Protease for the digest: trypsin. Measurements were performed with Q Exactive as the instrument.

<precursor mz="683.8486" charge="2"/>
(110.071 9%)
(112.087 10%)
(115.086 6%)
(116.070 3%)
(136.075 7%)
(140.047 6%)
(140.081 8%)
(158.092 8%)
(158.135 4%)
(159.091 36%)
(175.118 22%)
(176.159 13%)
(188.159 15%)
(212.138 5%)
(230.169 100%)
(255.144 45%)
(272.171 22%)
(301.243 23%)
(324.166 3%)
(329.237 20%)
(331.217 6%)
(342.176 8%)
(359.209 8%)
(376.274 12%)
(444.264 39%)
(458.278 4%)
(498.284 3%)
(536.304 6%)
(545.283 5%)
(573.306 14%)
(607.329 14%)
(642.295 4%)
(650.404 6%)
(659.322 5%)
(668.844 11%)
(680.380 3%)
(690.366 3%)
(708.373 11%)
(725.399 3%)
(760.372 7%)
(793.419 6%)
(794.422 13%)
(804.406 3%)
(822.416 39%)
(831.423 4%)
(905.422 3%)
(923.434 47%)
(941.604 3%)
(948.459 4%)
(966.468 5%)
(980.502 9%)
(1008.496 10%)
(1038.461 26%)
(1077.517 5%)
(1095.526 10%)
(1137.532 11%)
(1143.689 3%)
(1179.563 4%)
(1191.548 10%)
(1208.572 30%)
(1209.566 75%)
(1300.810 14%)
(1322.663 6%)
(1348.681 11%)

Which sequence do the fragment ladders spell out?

The neutral mass is 1365.683 Da for the 2+ precursor at m/z 683.8486.

y ladder as read from the C-terminus, with water plus a proton (19.018) as the base:
y1 175.118: +156.100 = R
y2 272.171: +97.053 = P
y4 545.283: +273.112 = tentatively C(+57.02) + L/I, or S + W, order unknown
y5 659.322: +114.039 = N
y6 760.372: +101.050 = T
y7 923.434: +163.062 = Y
y8 1038.461: +115.027 = D
The last y ion falls 328.23 short of MH+, which corresponds to V with the terminal +229.16

b series | from N-terminus | start H+ (1.007):
b1 329.237: +328.230 = V with the terminal +229.16
b2 444.264: +115.027 = D
b3 607.329: +163.065 = Y
b4 708.373: +101.044 = T
b5 822.416: +114.043 = N
b6 1008.496: +186.080 = W
b7 1095.526: +87.030 = S
Going from the last b ion to the whole peptide (MH+ minus water): 253.15 = tentatively P + R, order unknown

Match = [TMT6plex]-VDYTNWSPR, mass (calc.) = 1365.688 Da.

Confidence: firm, 99%
Marked peaks: R-17 immonium = 112.087 | Y immonium = 136.075 | y1-17 = 158.092 | W immonium = 159.091 | y1 = 175.118 | whole tag = 230.169 | y2-17 = 255.144 | y2 = 272.171 | a1 = 301.243 | b1 = 329.237 | y3-17 = 342.176 | b2 = 444.264 | y4 = 545.283 | b3 = 607.329 | y5-17 = 642.295 | y5 = 659.322 | a4 = 680.380 | b4-18 = 690.366 | b4 = 708.373 | y6 = 760.372 | a5 = 794.422 | b5-18 = 804.406 | b5 = 822.416 | y7-18 = 905.422 | y7 = 923.434 | a6 = 980.502 | b6 = 1008.496 | y8 = 1038.461 | b7-18 = 1077.517 | b7 = 1095.526